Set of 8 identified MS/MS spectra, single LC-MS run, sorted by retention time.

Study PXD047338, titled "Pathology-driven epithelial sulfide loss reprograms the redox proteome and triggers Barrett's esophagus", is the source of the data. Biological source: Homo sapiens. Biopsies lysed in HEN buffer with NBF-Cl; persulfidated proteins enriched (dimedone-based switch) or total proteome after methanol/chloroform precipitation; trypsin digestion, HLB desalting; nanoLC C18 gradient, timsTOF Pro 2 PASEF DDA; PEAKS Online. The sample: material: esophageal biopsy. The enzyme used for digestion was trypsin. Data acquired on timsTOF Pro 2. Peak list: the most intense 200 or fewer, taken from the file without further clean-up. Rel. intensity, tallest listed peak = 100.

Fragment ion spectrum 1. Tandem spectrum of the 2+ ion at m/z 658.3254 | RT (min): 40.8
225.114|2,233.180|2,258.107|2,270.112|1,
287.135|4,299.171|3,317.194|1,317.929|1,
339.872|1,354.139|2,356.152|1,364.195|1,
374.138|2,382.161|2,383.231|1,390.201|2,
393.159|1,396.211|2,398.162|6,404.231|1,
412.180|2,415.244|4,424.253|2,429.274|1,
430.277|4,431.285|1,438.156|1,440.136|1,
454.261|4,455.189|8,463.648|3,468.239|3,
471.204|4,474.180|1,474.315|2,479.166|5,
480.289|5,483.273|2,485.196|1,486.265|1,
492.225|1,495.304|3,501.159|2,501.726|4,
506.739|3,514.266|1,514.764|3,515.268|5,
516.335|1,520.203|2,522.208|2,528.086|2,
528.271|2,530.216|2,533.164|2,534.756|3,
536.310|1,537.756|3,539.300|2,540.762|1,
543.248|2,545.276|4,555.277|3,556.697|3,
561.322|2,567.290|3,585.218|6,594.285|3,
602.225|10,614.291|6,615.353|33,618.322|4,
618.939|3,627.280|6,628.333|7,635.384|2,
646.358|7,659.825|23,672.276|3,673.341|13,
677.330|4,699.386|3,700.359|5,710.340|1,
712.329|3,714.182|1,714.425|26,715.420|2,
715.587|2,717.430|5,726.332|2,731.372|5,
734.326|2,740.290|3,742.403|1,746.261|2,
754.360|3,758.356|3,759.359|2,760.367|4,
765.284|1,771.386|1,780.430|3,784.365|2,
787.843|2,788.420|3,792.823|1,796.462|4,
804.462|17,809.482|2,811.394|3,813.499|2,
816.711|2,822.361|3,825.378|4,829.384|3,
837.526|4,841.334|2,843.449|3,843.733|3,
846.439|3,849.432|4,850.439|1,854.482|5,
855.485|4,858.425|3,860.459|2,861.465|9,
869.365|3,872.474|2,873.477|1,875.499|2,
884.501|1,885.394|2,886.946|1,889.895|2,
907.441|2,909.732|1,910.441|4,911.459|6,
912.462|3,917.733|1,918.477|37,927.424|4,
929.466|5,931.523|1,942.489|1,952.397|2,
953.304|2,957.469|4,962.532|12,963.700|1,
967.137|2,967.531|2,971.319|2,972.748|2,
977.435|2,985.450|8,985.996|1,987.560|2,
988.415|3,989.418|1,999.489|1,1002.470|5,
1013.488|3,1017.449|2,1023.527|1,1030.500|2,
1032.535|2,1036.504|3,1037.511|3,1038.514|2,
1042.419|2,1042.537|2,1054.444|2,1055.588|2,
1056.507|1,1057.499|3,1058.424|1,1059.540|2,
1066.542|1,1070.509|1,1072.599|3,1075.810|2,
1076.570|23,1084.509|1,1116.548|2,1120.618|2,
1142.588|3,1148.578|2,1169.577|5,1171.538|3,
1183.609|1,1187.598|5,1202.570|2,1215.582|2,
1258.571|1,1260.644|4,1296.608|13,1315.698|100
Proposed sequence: [-17.0265]-QASQGM[+15.9949]VGQLAAR
Confidence: 0.99
Lower-ranked matches: none close
Ions assigned:
| m/z | ion |
|---|---|
| 918.477 | y9 |
| 615.353 | y6 |
| 714.425 | y7 |
| 602.225 | b6 |
| 861.465 | y8 |
| 455.189 | b5 |
| 398.162 | b4 |
| 854.482 | y9-CH4SO |
| 515.268 | y10-NH3++ |
| 1187.598 | y12-NH3 |
| 287.135 | int. ASQ |
| 855.485 | y9-CH4SO isotope |
| 430.277 | y4 |
| 567.290 | y11++ |
| 299.171 | int. GQL |
| 1116.548 | y11-NH3 |
| 1070.509 | b11 |
| 317.194 | y3 |
| 438.156 | b5-NH3 |
| 270.112 | b3 |

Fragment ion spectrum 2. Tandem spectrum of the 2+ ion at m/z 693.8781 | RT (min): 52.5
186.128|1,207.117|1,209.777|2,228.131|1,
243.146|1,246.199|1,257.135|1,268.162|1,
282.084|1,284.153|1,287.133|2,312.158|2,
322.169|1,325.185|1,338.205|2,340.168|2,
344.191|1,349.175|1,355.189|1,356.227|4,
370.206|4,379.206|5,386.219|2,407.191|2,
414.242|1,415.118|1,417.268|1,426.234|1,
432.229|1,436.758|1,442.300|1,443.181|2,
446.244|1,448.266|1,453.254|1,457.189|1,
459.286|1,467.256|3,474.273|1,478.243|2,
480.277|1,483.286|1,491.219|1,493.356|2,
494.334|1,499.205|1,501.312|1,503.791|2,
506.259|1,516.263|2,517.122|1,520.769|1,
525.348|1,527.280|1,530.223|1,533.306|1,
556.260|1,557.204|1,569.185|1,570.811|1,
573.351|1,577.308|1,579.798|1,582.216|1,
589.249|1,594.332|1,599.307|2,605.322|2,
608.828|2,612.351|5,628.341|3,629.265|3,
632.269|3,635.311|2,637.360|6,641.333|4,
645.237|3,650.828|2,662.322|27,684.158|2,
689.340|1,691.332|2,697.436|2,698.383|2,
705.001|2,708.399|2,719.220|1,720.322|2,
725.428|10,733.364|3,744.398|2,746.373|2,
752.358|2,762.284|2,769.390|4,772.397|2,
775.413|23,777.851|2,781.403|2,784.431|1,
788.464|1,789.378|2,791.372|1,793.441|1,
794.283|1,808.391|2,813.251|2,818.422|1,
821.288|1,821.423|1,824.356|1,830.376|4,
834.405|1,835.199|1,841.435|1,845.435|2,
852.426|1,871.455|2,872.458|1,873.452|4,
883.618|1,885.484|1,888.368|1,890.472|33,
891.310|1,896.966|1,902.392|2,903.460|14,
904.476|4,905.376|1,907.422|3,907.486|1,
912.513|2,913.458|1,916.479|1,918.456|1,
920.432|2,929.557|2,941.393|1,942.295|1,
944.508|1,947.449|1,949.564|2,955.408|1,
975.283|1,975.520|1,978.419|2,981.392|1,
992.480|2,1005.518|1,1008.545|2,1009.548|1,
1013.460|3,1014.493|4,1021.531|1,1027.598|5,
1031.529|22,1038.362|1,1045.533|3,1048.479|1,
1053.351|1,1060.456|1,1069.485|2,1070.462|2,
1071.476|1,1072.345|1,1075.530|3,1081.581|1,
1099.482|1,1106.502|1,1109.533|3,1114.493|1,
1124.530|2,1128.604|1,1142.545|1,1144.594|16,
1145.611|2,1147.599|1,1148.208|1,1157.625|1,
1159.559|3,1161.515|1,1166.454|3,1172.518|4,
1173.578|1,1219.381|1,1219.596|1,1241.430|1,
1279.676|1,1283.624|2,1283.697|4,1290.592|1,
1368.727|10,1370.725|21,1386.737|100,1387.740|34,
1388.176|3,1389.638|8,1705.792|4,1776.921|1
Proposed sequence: NKLQQLPADFGR
Confidence: 0.99
Lower-ranked matches: none close
Ions assigned:
| m/z | ion |
|---|---|
| 1386.737 | prec |
| 1387.740 | prec isotope |
| 662.322 | y6 |
| 775.413 | y7 |
| 1031.529 | y9 |
| 1144.594 | y10 |
| 903.460 | y8 |
| 725.428 | b6 |
| 612.351 | b5 |
| 379.206 | y3 |
| 370.206 | int. LQQ |
| 1014.493 | y9-NH3 |
| 356.227 | b3 |
| 467.256 | b4-NH3 |
| 628.341 | y11-NH3++ |
| 697.436 | a6 |
| 708.399 | b6-NH3 |
| 516.263 | y9++ |
| 1008.545 | b9 |
| 594.332 | b5-H2O |
| 243.146 | b2 |
| 1009.548 | b9 isotope |

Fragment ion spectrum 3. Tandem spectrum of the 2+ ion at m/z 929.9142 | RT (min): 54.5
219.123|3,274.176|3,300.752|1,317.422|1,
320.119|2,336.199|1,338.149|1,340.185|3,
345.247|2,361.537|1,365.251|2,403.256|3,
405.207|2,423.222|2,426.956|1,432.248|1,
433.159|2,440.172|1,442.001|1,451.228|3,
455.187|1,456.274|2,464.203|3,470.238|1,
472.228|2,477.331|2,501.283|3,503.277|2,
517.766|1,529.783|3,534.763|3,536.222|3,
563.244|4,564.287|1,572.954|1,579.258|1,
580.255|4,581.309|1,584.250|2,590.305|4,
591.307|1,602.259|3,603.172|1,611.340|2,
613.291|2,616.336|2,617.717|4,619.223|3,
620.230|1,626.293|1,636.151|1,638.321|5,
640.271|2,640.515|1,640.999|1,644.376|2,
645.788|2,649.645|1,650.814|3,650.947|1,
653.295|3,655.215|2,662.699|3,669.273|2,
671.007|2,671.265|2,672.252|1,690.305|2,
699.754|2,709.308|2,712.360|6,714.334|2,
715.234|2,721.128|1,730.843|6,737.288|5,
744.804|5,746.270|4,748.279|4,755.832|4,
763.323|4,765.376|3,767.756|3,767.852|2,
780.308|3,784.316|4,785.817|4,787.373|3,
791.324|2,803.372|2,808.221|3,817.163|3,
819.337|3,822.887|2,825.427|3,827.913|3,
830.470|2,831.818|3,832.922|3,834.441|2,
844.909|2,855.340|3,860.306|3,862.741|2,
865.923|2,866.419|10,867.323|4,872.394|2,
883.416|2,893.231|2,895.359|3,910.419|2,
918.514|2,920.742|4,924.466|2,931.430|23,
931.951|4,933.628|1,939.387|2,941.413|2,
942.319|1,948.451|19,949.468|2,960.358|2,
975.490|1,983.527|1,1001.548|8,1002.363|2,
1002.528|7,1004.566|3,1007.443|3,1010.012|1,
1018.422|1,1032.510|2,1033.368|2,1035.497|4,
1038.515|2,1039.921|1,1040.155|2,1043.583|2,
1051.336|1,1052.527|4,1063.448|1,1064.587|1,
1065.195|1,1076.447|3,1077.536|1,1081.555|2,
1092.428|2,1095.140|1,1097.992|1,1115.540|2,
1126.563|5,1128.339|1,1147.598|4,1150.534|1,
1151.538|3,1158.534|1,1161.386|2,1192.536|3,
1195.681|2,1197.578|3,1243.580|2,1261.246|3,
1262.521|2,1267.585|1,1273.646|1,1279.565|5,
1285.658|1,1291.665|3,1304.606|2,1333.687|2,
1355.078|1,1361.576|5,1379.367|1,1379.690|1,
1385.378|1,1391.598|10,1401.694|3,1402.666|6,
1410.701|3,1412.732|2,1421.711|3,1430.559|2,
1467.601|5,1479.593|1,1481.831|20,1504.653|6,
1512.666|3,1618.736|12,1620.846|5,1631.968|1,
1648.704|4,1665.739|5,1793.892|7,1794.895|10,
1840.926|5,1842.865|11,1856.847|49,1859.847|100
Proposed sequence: [-17.0265]-QEPLEEDSPSSSSAGLDK
Confidence: 0.90
Lower-ranked matches: none close
Ions assigned:
| m/z | ion |
|---|---|
| 948.451 | y10 |
| 1618.736 | y16 |
| 1391.598 | y14-NH3 |
| 1504.653 | y15-NH3 |
| 1467.601 | b15-NH3 |
| 1279.565 | y13 |
| 1035.497 | y11 |
| 580.255 | b5 |
| 590.305 | y6 |
| 563.244 | b5-NH3 |
| 709.308 | b6 |
| 1262.521 | y13-NH3 |
| 320.119 | b3-H2O |
| 640.271 | y13++ |
| 503.277 | y5 |
| 432.248 | y4 |
| 591.307 | y6 isotope |
| 1150.534 | y12 |

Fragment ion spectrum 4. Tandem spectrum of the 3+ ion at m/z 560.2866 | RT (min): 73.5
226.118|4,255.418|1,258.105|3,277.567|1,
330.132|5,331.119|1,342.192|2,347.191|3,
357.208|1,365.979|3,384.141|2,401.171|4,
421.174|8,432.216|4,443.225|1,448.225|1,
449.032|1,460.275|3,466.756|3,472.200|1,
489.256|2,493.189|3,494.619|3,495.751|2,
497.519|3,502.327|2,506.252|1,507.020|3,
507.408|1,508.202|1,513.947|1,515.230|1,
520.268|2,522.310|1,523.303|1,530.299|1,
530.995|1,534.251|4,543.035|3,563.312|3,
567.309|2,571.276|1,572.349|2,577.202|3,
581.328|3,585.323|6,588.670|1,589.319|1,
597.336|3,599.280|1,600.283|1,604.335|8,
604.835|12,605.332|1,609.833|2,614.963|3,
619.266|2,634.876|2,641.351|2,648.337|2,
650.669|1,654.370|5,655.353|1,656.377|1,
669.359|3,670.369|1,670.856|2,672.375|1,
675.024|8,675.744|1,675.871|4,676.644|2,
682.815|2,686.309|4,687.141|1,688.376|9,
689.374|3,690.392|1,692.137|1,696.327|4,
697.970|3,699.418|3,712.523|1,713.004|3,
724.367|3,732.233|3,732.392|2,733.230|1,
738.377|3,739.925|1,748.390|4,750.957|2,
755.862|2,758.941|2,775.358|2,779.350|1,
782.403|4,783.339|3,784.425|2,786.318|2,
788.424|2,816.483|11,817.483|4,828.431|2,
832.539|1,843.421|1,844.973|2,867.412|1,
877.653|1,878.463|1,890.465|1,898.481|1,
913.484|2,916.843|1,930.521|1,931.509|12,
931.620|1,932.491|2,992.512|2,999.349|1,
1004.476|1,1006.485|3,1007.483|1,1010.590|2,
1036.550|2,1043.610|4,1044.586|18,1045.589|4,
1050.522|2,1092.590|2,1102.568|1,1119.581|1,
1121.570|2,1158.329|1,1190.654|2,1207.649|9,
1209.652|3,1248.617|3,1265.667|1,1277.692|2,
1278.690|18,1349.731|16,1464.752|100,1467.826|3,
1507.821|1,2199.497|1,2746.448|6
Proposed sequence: DVDAAFMNKVELQAK
Confidence: 0.90
Lower-ranked matches: none close
Ions assigned:
| m/z | ion |
|---|---|
| 1464.752 | y13 |
| 1278.690 | y11 |
| 1349.731 | y12 |
| 604.835 | y10++ isotope |
| 1207.649 | y10 |
| 604.335 | y10++ |
| 330.132 | b3 |
| 782.403 | y14++ |
| 401.171 | b4 |
| 724.367 | y13-NH3++ |
| 619.266 | b6 |
| 472.200 | b5 |
| 605.332 | y10++ 2nd isotope |

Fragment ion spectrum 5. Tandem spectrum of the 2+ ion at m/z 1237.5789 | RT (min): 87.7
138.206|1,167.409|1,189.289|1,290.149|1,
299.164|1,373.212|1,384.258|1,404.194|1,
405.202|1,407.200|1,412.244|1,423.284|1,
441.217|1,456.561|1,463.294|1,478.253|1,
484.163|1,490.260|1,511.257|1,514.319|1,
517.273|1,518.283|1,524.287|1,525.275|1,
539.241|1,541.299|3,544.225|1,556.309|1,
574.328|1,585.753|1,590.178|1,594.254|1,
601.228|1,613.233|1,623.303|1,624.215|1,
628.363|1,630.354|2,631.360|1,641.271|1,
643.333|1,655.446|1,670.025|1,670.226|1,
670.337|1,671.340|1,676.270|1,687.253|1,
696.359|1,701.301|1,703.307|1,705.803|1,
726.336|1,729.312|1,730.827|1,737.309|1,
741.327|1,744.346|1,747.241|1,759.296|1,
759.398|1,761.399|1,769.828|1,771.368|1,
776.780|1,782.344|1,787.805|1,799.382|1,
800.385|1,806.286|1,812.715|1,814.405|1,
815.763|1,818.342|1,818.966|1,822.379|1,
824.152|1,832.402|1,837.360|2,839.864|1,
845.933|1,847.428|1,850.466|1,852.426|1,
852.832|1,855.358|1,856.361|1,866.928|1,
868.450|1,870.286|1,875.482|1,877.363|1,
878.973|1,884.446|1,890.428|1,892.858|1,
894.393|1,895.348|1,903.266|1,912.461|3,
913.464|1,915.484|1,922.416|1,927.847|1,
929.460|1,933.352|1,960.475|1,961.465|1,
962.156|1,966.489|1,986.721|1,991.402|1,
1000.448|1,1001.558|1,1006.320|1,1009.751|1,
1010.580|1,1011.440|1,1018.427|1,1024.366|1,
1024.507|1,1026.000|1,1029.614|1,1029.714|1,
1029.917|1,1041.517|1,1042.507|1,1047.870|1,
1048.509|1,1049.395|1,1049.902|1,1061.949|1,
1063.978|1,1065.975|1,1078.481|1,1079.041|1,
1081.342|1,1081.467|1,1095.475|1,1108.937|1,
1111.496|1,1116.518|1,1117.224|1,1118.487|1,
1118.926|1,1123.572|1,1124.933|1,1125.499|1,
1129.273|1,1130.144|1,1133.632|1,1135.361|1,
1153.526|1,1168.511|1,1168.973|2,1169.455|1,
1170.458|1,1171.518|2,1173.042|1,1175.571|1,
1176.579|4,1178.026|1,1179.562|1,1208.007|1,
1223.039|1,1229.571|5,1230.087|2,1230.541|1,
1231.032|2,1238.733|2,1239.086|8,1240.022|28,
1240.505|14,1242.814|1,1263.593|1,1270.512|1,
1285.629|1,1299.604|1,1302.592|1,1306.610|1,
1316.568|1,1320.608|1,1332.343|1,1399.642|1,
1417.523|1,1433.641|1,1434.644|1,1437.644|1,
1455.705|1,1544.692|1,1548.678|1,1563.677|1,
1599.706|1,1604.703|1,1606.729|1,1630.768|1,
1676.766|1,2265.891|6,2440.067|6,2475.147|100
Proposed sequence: LGQLEEELEEEQSNSELLNDR
Confidence: 0.90
Lower-ranked matches: none close
Ions assigned:
| m/z | ion |
|---|---|
| 541.299 | b5 |
| 912.461 | b8 |
| 630.354 | y5 |
| 799.382 | b7 |
| 960.475 | y8 |
| 517.273 | y4 |
| 800.385 | b7 isotope |
| 404.194 | y3 |
| 1153.526 | b10-NH3 |
| 670.337 | b6 |
| 290.149 | y2 |
| 631.360 | y5 isotope |
| 1544.692 | y13-H2O |
| 1041.517 | b9 |
| 913.464 | b8 isotope |
| 894.393 | y15-NH3++ |
| 1299.604 | b11 |
| 1175.571 | y10 |
| 759.398 | y6 |
| 671.340 | b6 isotope |
| 1433.641 | y12 |
| 1434.644 | y12 isotope |

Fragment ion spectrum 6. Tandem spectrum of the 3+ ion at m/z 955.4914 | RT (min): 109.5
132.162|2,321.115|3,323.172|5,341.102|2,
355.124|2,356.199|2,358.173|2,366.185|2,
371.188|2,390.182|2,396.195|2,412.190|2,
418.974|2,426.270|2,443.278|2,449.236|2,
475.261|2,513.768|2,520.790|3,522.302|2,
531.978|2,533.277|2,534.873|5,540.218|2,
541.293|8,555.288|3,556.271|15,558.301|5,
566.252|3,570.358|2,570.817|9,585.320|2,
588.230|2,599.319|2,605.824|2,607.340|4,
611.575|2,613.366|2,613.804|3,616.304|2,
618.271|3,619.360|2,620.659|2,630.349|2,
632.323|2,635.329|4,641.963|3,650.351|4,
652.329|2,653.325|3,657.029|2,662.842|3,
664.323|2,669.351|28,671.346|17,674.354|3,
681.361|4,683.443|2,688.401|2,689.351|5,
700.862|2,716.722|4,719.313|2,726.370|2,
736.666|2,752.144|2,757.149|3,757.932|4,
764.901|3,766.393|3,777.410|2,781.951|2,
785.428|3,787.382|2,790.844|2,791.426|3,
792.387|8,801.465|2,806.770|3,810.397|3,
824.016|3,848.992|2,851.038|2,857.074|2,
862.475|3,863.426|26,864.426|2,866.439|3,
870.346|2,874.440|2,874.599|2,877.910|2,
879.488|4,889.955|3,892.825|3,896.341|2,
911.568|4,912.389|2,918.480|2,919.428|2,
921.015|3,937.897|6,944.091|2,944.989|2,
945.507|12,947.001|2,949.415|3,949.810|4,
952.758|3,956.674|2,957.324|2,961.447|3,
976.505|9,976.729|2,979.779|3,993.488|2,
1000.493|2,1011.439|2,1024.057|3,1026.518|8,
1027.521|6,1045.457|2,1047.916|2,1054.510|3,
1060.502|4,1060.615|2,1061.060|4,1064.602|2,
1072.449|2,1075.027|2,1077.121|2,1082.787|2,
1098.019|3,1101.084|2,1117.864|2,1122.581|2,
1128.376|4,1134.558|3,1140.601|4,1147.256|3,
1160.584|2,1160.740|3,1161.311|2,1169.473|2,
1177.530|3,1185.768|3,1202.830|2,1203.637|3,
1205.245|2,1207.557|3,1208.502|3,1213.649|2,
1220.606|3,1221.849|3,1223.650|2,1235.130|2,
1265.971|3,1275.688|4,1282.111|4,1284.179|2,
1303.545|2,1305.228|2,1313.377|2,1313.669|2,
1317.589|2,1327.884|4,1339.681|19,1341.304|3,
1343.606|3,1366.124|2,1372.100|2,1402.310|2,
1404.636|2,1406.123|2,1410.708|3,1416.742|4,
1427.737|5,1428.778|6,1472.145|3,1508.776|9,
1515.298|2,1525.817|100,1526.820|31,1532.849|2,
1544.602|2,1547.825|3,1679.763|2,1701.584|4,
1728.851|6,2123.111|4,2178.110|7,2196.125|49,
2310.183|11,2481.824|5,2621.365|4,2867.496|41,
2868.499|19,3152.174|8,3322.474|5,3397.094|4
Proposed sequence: IQENALPLM[+15.9949]LAEPPQNLIAQSQSGTGK
Confidence: 0.90
Lower-ranked matches: none close
Ions assigned:
| m/z | ion |
|---|---|
| 1525.817 | y15 |
| 2196.125 | y21 |
| 1526.820 | y15 isotope |
| 669.351 | b6 |
| 863.426 | y9 |
| 1339.681 | b12 |
| 671.346 | int. PLM[+15.9949]LAE |
| 556.271 | b5 |
| 1508.776 | y15-NH3 |
| 976.505 | y10 |
| 1026.518 | b9 |
| 792.387 | y8 |
| 2178.110 | y21-H2O |
| 1027.521 | b9 isotope |
| 323.172 | int. PPQ |
| 1275.688 | b12-CH4SO |
| 949.810 | prec-NH3+++ |
| 879.488 | b8 |
| 766.393 | b7 |
| 862.475 | b8-NH3 |
| 1410.708 | y14-H2O |
| 1203.637 | y12 |
| 371.188 | b3 |
| 864.426 | y9 isotope |
| 1122.581 | b10-NH3 |
| 652.329 | b6-NH3 |
| 664.323 | y7 |
| 993.488 | y19++ |
| 449.236 | y5 |
| 1313.669 | y13-H2O |
| 426.270 | int. LIAQ |

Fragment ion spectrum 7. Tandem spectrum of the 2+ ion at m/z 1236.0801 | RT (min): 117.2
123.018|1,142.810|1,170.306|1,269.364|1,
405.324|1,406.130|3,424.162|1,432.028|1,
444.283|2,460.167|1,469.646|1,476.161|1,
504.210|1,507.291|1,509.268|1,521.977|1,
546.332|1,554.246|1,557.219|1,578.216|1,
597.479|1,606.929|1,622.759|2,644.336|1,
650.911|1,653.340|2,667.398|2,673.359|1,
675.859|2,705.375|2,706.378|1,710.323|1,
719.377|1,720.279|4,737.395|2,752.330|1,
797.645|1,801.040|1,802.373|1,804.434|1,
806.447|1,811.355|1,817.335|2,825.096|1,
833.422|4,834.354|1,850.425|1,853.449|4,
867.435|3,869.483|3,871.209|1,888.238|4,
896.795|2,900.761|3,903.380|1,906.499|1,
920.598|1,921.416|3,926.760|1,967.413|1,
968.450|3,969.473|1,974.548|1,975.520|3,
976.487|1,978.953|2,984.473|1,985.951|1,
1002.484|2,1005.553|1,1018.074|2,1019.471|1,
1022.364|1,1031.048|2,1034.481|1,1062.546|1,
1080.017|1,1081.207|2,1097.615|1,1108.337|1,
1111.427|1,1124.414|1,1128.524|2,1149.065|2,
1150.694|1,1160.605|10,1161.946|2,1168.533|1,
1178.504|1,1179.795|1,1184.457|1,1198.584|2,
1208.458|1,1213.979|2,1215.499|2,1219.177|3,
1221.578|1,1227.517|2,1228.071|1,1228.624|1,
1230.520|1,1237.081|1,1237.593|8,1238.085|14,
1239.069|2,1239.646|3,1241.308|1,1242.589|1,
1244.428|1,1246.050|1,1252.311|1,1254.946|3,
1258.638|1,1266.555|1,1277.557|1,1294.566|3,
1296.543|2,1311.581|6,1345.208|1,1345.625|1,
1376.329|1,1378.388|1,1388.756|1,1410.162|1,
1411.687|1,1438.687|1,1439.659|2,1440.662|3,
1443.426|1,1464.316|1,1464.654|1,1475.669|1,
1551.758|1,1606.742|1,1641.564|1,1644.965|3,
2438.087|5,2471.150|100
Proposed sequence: SQEDPYLSIYDPPVPDFTIM[+15.9949]K
Confidence: 0.90
Lower-ranked matches: none close
Ions assigned:
| m/z | ion |
|---|---|
| 2471.150 | prec |
| 1160.605 | y10 |
| 1311.581 | b11 |
| 720.279 | b6 |
| 867.435 | y7 |
| 1294.566 | b11-NH3 |
| 1128.524 | y19++ |
| 444.283 | y4-CH4SO |
| 557.219 | b5 |
| 1551.758 | y13 |
| 1438.687 | y12 |
| 706.378 | y6-CH4SO |
| 903.380 | b8-NH3 |
| 460.167 | b4 |

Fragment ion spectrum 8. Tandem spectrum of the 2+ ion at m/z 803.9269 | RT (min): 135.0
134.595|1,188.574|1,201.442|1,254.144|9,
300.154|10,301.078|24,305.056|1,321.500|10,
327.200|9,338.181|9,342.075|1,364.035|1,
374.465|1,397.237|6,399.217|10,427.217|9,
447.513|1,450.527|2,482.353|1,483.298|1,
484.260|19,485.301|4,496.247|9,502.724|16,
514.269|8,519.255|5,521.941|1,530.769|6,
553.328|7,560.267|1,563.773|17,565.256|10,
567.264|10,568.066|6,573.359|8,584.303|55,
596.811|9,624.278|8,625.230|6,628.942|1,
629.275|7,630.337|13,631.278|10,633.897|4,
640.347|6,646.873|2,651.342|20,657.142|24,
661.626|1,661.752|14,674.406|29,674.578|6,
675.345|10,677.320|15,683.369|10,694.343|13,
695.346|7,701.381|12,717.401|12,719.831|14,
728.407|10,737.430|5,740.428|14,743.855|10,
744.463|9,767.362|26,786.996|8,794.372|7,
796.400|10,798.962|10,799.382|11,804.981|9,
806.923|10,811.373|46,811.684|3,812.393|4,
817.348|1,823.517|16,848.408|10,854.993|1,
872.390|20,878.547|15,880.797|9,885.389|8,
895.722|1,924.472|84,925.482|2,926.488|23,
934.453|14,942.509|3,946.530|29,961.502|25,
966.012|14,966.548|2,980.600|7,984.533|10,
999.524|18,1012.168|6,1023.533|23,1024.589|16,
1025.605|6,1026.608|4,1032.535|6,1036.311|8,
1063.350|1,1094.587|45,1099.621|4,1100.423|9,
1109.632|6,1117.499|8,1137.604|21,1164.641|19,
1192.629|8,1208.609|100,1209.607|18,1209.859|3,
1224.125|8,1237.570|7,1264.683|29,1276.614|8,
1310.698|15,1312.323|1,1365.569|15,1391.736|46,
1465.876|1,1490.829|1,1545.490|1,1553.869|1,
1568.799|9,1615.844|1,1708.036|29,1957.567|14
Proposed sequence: DALVNAVIDSLSAYR
Confidence: 0.99
Lower-ranked matches: none close
Ions assigned:
| m/z | ion |
|---|---|
| 1208.609 | y11 |
| 924.472 | y8 |
| 584.303 | b6 |
| 1094.587 | y10 |
| 1023.533 | y9 |
| 1209.607 | y11 isotope |
| 683.369 | b7 |
| 567.264 | b6-NH3 |
| 300.154 | b3 |
| 399.217 | b4 |
| 338.181 | y2 |
| 496.247 | y4 |
| 327.200 | int. LVN |
| 794.372 | y7-NH3 |
| 925.482 | y8 isotope |